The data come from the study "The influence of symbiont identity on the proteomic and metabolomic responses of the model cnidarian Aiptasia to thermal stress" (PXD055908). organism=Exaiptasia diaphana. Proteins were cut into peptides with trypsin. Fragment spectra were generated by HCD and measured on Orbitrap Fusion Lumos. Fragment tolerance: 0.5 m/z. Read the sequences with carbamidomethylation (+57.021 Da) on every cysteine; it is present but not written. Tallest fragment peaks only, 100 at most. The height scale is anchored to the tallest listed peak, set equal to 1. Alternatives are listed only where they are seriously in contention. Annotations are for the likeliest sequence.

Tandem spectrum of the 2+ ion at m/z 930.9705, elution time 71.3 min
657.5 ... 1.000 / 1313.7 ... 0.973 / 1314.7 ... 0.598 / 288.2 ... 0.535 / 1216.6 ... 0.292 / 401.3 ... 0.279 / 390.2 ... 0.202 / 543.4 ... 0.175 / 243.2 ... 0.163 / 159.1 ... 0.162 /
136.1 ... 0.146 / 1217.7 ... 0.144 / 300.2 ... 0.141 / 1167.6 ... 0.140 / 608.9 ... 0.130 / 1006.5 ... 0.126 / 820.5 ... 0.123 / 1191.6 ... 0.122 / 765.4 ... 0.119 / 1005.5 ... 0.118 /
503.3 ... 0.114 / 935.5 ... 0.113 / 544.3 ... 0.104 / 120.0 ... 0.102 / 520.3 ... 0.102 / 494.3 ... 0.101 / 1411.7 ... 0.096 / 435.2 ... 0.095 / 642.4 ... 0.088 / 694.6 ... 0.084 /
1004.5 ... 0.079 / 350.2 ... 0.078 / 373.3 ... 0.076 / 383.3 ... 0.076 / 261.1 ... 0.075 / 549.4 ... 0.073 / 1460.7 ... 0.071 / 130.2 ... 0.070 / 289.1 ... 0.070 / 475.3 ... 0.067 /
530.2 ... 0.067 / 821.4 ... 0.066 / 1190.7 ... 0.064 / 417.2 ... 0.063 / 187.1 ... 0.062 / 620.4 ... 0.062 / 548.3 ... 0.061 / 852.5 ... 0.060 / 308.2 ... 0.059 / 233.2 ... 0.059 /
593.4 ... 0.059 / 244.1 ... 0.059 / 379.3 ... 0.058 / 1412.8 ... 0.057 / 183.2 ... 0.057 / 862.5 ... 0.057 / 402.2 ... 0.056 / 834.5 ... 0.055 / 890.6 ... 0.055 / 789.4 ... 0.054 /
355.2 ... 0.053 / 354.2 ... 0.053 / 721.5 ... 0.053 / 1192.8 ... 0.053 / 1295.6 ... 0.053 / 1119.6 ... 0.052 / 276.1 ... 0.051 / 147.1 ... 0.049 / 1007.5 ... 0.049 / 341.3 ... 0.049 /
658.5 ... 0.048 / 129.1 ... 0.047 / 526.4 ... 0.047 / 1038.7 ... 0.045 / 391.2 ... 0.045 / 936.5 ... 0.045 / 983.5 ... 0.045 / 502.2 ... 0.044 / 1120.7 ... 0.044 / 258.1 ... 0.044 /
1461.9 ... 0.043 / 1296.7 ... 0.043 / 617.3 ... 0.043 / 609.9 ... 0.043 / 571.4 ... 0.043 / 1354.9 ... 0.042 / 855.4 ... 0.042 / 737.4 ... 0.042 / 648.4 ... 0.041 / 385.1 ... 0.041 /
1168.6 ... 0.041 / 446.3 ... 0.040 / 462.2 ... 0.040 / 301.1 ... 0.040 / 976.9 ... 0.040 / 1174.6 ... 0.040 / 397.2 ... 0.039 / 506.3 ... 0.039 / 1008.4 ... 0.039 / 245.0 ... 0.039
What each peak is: y1 at 147.1; y2 at 276.1; y3 at 462.2; y4 at 549.4; y5 at 620.4; y6 at 721.5; y7 at 820.5; y8 at 935.5; y9 at 1006.5; y10 at 1119.6; y11 at 1216.6; y11²⁺ at 608.9; y12 at 1313.7; y12²⁺ at 657.5; y13 at 1460.7; b3 at 288.2; b4 at 401.3; b5 at 548.3; y1-H2O at 129.1; y1-NH3 at 130.2; y2-H2O at 258.1; b4-H2O at 383.3; b5-H2O at 530.2; a4 at 373.3; a5 at 520.3; a6 at 617.3; imm F at 120.0; b4 M+1 at 402.2; y7 M+1 at 821.4; y8 M+1 at 936.5; y9 M+1 at 1007.5; y10 M+1 at 1120.7; y11 M+1 at 1217.7; y12 M+1 at 1314.7; y13 M+1 at 1461.9
Peptide call: TGELFPPLADVTASWEK
Probability correct: 0.99
Molecular formula: C86H129N19O27; Theoretical neutral mass: 1859.9305 Da; Error: -2.2 ppm; Intensity explained: 55%; Backbone bonds with an ion: 14 of 16; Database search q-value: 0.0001; Protein: Uncharacterized protein (A0A913XDE6); Organism: Exaiptasia diaphana